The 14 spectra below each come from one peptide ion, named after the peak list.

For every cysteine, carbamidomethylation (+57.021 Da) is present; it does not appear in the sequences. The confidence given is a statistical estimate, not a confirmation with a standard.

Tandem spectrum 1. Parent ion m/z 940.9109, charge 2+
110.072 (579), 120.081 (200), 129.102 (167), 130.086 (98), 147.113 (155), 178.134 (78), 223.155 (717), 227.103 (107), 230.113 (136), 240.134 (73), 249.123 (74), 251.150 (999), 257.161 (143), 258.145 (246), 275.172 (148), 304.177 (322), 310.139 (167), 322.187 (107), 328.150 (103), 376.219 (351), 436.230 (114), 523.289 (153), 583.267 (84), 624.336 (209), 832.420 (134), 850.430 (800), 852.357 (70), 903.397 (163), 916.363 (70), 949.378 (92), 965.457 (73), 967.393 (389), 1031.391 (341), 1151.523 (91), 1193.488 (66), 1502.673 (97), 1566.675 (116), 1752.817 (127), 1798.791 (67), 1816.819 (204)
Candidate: HLANM[Oxidation]M[Oxidation]GEDPETFTQK
Chance of being right: 99%
Peak annotations: b2+ (251.150), y7+ (850.430), a2+ (223.155), immonium H (110.072), b9-CH4SO+ (967.393), y3+ (376.219), b9+ (1031.391), b3-H2O+ (304.177), y2-NH3+ (258.145), y5+ (624.336), immonium F (120.081), y1-H2O+ (129.102), internal PET-H2O (310.139), y1+ (147.113), y4+ (523.289), y2+ (275.172), y2-H2O+ (257.161), internal TQ (230.113), y7-H2O+ (832.420), y14-CH4SO+ (1566.675), b4+ (436.230), b3+ (322.187), internal PE (227.103), internal PET (328.150), y1-NH3+ (130.086), y10+ (1151.523), b5+ (583.267), internal TF (249.123), y8+ (965.457), b8+ (916.363), b11-CH4SO+ (1193.488)

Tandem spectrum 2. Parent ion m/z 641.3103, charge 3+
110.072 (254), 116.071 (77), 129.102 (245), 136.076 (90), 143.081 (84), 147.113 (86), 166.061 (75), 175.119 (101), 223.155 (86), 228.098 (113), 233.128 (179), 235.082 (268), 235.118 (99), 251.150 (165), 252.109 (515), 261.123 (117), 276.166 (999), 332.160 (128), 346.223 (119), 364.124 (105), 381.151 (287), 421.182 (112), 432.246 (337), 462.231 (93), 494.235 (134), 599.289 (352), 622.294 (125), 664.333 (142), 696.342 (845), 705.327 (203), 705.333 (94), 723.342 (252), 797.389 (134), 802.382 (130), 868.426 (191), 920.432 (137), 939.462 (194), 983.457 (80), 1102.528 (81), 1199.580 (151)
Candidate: NHELQTPYAATPHADTR
Chance of being right: 99%
Peak annotations: y2+ (276.166), y6+ (696.342), b2+ (252.109), y5+ (599.289), b3+ (381.151), b2-NH3+ (235.082), immonium H (110.072), b6+ (723.342), y9+ (939.462), y8+ (868.426), internal PY-CO (233.128), y11+ (1199.580), b4+ (494.235), y7+ (797.389), b7-H2O+ (802.382), internal PYA (332.160), b5+ (622.294), internal PY (261.123), internal PHAD (421.182), b3-NH3+ (364.124), y1+ (175.119), internal PH (235.118), b6-H2O+ (705.333), y4+ (462.231), immonium Y (136.076), internal AA (143.081), y10+ (1102.528), b8+ (983.457)

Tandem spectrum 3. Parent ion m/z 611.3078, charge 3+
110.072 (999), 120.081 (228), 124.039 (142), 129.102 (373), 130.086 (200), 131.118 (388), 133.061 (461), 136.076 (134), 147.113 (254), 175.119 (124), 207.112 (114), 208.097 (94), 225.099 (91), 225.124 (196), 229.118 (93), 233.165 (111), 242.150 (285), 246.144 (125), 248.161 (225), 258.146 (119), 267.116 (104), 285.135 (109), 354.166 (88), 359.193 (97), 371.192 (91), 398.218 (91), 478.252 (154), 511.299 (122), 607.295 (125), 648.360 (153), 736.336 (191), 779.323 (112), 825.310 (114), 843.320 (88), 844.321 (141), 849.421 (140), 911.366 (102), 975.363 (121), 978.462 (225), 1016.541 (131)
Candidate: IFHSDNIDEIHHVQK
Chance of being right: 90%
Peak annotations: immonium H (110.072), y1-H2O+ (129.102), y1+ (147.113), immonium F (120.081), y1-NH3+ (130.086), y5+ (648.360), y4+ (511.299), y2-NH3+ (258.146), a2+ (233.165), b3+ (398.218)

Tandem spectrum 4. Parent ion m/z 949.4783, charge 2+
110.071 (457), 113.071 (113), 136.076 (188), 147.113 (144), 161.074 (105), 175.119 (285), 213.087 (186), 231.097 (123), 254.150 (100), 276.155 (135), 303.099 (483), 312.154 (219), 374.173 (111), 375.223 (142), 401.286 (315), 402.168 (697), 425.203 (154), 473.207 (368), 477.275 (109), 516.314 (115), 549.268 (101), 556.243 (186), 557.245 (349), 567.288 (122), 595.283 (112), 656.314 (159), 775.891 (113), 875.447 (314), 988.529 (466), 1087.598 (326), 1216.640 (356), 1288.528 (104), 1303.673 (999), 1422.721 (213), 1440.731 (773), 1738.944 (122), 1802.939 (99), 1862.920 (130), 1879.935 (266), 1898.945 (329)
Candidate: ETVQHSEVLTEEDIIR
Chance of being right: 99%
Peak annotations: y11+ (1303.673), y12+ (1440.731), y8+ (988.529), immonium H (110.071), y10+ (1216.640), y9+ (1087.598), y3+ (401.286), y7+ (875.447), y1+ (175.119), b3-H2O+ (312.154), y12-H2O+ (1422.721), b2-H2O+ (213.087), b2+ (231.097), a5+ (567.288), y4+ (516.314), y13-H2O++ (775.891), b5+ (595.283)

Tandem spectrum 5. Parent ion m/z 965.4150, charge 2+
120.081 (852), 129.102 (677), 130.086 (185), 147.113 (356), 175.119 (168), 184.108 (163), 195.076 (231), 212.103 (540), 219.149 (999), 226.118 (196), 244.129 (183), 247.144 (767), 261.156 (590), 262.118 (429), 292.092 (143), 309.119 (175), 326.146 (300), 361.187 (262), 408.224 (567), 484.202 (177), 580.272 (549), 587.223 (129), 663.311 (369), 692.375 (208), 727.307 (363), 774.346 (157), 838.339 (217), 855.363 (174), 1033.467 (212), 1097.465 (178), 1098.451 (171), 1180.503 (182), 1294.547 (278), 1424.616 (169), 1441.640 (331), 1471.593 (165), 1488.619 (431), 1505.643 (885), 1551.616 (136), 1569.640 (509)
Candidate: VFNPNNM[Oxidation]NQQM[Oxidation]GDFNK
Chance of being right: 99%
Peak annotations: a2+ (219.149), y13-CH4SO+ (1505.643), immonium F (120.081), b2+ (247.144), y1-H2O+ (129.102), y2+ (261.156), y3+ (408.224), y5+ (580.272), internal NP (212.103), y13+ (1569.640), internal FN (262.118), y6-CH4SO+ (663.311), y6+ (727.307), y1+ (147.113), internal NPN (326.146), y11-CH4SO+ (1294.547), b3+ (361.187), y7-NH3+ (838.339), y9-CH4SO+ (1033.467), y1-NH3+ (130.086), y2-NH3+ (244.129), y10-CH4SO+ (1180.503), y9+ (1097.465), y7+ (855.363), internal NP-CO (184.108), internal PNNM[Oxidation]N (587.223)

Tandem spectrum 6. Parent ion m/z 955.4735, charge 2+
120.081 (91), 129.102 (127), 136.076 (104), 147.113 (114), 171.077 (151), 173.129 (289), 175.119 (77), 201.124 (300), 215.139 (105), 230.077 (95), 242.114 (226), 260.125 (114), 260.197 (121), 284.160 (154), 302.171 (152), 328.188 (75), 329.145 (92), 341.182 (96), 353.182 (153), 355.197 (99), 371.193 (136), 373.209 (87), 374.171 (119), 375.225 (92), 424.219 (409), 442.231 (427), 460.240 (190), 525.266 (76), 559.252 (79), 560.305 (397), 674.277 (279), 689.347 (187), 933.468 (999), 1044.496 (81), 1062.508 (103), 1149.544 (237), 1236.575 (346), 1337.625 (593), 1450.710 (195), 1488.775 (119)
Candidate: SLTSAITSSEPFEGQDLK
Chance of being right: 99%
Peak annotations: y8+ (933.468), y12+ (1337.625), b5-H2O+ (442.231), y5+ (560.305), y11+ (1236.575), b2+ (201.124), a2+ (173.129), internal PFEGQD (674.277), y10+ (1149.544), internal TSA-H2O (242.114), y13+ (1450.710), b5+ (460.240), y6+ (689.347), b3-H2O+ (284.160), b3+ (302.171), b4-H2O+ (371.193), y1-H2O+ (129.102), y2+ (260.197), internal EPF (374.171), internal TSA (260.125), y1+ (147.113), internal LT (215.139), y9+ (1062.508), y3+ (375.225), immonium F (120.081), internal LTSA (373.209), y9-H2O+ (1044.496), internal PFEGQ (559.252)

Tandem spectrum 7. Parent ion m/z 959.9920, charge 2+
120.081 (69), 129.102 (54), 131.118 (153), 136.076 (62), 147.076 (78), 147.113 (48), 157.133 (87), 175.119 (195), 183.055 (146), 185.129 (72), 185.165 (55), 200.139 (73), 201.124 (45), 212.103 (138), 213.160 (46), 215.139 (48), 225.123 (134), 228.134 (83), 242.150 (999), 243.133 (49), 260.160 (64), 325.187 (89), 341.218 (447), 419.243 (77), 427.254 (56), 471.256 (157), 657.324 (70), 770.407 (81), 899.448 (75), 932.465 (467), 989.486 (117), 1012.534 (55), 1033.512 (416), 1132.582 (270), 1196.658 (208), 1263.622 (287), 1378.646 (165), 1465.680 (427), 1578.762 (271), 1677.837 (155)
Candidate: IQVLSDMVTPTWEMIR
Chance of being right: 99%
Peak annotations: b2+ (242.150), y7+ (932.465), b3+ (341.218), y12+ (1465.680), y8+ (1033.512), y10+ (1263.622), y13+ (1578.762), y9+ (1132.582), y1+ (175.119), y11+ (1378.646), y14+ (1677.837), b2-NH3+ (225.123), internal QV (228.134), y3+ (419.243), internal QV-CO (200.139), internal VL-CO (185.165), internal VL (213.160), internal LS (201.124)

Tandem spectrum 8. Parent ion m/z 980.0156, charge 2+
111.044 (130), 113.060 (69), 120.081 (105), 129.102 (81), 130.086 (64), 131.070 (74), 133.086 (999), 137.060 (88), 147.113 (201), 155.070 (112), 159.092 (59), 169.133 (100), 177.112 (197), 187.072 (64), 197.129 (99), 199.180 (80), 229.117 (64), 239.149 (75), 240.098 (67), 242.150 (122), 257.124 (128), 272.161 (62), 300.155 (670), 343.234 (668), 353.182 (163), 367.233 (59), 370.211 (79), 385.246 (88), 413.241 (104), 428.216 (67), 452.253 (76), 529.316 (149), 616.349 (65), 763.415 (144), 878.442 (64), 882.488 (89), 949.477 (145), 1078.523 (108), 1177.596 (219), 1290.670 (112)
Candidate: ADLIQQLVEADFSWPVK
Chance of being right: 99%
Peak annotations: b3+ (300.155), y3+ (343.234), y10+ (1177.596), y1+ (147.113), y4+ (529.316), y8+ (949.477), y6+ (763.415), internal QQ (257.124), internal IQ (242.150), y11+ (1290.670), y9+ (1078.523), immonium F (120.081), b4+ (413.241), internal PV-CO (169.133), internal PV (197.129), a4+ (385.246), y1-H2O+ (129.102), internal IQQ (370.211), y5+ (616.349), y1-NH3+ (130.086), b2+ (187.072), internal DL (229.117), y7+ (878.442), a3+ (272.161), immonium W (159.092)

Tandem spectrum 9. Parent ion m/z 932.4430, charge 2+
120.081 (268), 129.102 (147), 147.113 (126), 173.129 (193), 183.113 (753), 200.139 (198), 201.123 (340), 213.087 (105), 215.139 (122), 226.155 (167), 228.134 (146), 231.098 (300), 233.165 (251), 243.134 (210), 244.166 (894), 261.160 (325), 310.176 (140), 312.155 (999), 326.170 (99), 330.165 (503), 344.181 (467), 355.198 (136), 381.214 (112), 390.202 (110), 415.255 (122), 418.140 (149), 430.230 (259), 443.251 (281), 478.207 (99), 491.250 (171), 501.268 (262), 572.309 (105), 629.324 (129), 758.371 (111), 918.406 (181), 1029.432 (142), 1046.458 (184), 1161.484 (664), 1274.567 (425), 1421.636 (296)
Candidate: VTELFIDQCEQAGEPK
Chance of being right: 99%
Peak annotations: b3-H2O+ (312.155), y2+ (244.166), b2-H2O+ (183.113), y10+ (1161.484), b3+ (330.165), internal TEL (344.181), y11+ (1274.567), b2+ (201.123), internal LF (261.160), internal TE (231.098), y12+ (1421.636), b4+ (443.251), immonium F (120.081), y5+ (501.268), y4+ (430.230), internal LF-CO (233.165), internal EL (243.134), a2+ (173.129), y9+ (1046.458), y8+ (918.406), internal TELF (491.250), y2-H2O+ (226.155), internal QCE (418.140), y1-H2O+ (129.102), y9-NH3+ (1029.432), y3-H2O+ (355.198), y6+ (629.324), y1+ (147.113), a4+ (415.255), internal EL-CO (215.139), y7+ (758.371), internal ELF (390.202), internal TE-H2O (213.087), b5-H2O+ (572.309), internal TEL-H2O (326.170)

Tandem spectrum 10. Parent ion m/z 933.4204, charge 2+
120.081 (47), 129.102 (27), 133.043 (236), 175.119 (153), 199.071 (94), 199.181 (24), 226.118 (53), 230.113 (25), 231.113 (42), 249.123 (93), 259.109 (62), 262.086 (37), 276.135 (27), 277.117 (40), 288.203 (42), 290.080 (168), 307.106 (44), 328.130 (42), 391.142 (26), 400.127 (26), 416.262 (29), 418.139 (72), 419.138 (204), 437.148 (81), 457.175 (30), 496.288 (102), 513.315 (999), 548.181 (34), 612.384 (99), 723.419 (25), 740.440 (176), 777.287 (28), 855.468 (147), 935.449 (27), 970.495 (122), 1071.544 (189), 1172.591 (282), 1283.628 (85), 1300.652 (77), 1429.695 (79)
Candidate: EFCEQTTDDQVPQLR
Chance of being right: 99%
Peak annotations: y4+ (513.315), y10+ (1172.591), immonium C(cam) (133.043), b3-H2O+ (419.138), y9+ (1071.544), y6+ (740.440), internal CE (290.080), y1+ (175.119), y7+ (855.468), y8+ (970.495), y4-NH3+ (496.288), y5+ (612.384), a2+ (249.123), y11-NH3+ (1283.628), b3+ (437.148), y12+ (1429.695), y11+ (1300.652), internal CEQ (418.139), b2-H2O+ (259.109), internal PQ (226.118), immonium F (120.081), y2+ (288.203), b2+ (277.117), internal CE-CO (262.086), b4-H2O+ (548.181), y3+ (416.262), b6-H2O+ (777.287), internal CEQ-H2O (400.127), y6-NH3+ (723.419), internal QT (230.113)

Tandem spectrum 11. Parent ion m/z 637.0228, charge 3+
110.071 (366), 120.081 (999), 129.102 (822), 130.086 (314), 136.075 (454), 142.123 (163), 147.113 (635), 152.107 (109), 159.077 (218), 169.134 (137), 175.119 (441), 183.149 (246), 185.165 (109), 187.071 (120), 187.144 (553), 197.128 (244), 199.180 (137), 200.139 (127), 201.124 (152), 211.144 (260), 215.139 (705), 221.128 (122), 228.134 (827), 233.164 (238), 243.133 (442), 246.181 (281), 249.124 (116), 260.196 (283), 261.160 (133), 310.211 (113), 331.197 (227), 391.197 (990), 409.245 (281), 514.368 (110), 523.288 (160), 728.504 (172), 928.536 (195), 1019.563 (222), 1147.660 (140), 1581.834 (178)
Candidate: LTIFTDAKDTTTVLELK
Chance of being right: 90%
Peak annotations: immonium F (120.081), y1-H2O+ (129.102), b2+ (215.139), y1+ (147.113), a2+ (187.144), y1-NH3+ (130.086), y2+ (260.196), b2-H2O+ (197.128), y9+ (1019.563), y14+ (1581.834), y10+ (1147.660), b3-H2O+ (310.211)

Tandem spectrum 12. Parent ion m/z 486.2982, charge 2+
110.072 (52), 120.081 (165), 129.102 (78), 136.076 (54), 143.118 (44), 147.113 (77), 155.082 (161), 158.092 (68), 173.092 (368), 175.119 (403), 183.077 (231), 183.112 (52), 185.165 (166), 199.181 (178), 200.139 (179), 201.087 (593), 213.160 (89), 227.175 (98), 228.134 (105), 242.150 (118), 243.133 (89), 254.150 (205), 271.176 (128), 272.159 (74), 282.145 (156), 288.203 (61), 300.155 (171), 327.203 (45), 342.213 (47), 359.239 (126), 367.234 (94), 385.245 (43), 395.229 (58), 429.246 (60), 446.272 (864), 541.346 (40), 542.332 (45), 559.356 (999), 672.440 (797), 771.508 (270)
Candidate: EAVLLSALR
Chance of being right: 99%
Peak annotations: y5+ (559.356), y4+ (446.272), y6+ (672.440), b2+ (201.087), y1+ (175.119), a2+ (173.092), y7+ (771.508), b2-H2O+ (183.077), internal LL-CO (199.181), b3+ (300.155), internal VL-CO (185.165), b3-H2O+ (282.145), y2-NH3+ (271.176), y3+ (359.239), internal LL (227.175), internal VL (213.160), a3+ (272.159), y1-NH3+ (158.092), y2+ (288.203), y4-NH3+ (429.246), b4-H2O+ (395.229), y3-NH3+ (342.213), y5-NH3+ (542.332), internal LLSA (385.245), y5-H2O+ (541.346)

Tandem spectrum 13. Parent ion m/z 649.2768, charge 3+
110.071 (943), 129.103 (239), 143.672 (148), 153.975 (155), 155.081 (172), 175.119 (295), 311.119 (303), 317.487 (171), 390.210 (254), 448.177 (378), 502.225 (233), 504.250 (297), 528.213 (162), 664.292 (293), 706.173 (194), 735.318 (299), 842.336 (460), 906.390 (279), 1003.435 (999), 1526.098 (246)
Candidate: [Acetyl]-MHHHEQTPGNACNGSAR
Chance of being right: 99%
Peak annotations: y10+ (1003.435), immonium H (110.071), b6+ (842.336), b3+ (448.177), b2+ (311.119), y7+ (735.318), y5+ (504.250), y1+ (175.119), y6+ (664.292), y9+ (906.390), y4+ (390.210), y10++ (502.225), internal PG (155.081)

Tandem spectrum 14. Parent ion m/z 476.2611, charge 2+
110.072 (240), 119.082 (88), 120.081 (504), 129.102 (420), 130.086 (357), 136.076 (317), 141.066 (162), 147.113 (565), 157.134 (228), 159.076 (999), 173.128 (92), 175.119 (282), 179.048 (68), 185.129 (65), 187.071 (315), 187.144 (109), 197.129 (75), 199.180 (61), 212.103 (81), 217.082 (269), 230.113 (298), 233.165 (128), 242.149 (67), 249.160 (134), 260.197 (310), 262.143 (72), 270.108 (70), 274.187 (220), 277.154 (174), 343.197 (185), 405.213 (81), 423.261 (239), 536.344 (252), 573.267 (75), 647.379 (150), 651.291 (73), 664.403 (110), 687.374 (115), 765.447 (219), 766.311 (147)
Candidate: DATQLYLK
Chance of being right: 99%
Peak annotations: a2+ (159.076), y1+ (147.113), y1-H2O+ (129.102), y1-NH3+ (130.086), immonium Y (136.076), b2+ (187.071), y2+ (260.197), internal TQ (230.113), y4+ (536.344), y3+ (423.261), y6+ (765.447), internal TQL (343.197), internal LY (277.154), y5-NH3+ (647.379), internal LY-CO (249.160), y5+ (664.403), internal QLY (405.213), internal TQ-H2O (212.103), b3-H2O+ (270.108), internal QL (242.149)

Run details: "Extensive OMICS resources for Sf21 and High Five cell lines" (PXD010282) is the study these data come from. The study covers Spodoptera frugiperda and Trichoplusia ni. Enzyme: trypsin. The software merged each recognised isotope cluster into one peak at charge 1.